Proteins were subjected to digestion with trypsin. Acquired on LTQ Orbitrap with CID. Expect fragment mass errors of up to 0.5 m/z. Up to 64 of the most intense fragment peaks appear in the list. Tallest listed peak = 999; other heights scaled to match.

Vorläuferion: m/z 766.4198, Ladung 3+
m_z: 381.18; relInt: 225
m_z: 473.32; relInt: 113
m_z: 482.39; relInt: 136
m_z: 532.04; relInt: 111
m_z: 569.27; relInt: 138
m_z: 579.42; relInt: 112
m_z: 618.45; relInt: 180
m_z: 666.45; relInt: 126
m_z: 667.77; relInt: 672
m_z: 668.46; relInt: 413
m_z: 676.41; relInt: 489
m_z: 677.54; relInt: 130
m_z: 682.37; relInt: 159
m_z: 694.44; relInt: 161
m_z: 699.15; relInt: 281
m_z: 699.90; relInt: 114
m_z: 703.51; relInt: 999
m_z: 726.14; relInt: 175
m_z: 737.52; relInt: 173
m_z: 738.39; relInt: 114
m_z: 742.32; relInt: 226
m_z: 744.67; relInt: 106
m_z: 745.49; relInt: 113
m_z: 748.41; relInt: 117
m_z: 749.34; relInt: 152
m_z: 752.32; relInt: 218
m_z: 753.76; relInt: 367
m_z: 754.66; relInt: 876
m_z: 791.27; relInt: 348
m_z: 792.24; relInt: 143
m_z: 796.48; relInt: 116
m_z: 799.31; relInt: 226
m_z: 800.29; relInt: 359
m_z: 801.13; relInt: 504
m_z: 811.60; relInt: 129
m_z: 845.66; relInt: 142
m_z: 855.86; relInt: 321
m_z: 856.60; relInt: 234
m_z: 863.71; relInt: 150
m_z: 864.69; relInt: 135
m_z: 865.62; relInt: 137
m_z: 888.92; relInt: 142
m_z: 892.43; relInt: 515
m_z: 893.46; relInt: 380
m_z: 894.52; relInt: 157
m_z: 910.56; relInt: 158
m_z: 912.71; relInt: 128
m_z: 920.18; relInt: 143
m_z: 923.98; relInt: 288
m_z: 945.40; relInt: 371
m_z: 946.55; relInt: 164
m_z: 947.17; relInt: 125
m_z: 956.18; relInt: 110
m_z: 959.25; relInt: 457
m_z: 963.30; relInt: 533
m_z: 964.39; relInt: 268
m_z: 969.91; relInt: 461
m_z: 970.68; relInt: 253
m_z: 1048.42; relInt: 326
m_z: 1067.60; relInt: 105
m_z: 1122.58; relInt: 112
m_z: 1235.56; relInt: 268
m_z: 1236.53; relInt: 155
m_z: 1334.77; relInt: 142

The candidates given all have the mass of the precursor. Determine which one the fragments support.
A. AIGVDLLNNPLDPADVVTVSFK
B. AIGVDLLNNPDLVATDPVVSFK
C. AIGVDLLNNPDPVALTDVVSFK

The answer is B. The b and y ion matches total 10 for A, 17 for B and 9 for C.

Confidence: 99%
What each peak is:
- b14++, 703.51
- b13++, 667.77
- y9, 963.30
- y8, 892.43
- y6, 676.41
- b19++, 959.25
- y8 M+1, 893.46
- b15++, 753.76
- y7, 791.27
- y9 M+1, 964.39
- b12, 1235.56
- y3, 381.18
- b12++, 618.45
- y13++ or b14-H2O++, 694.44
- b7, 682.37
- b9, 910.56
- b12 M+1, 1236.53
- y7 M+1, 792.24
- b13, 1334.77
- b6, 569.27
- y9++, 482.39
- y6 M+1, 677.54
- b16++, 811.60
- b8, 796.48
- y5 or y11-H2O++, 579.42
- b11, 1122.58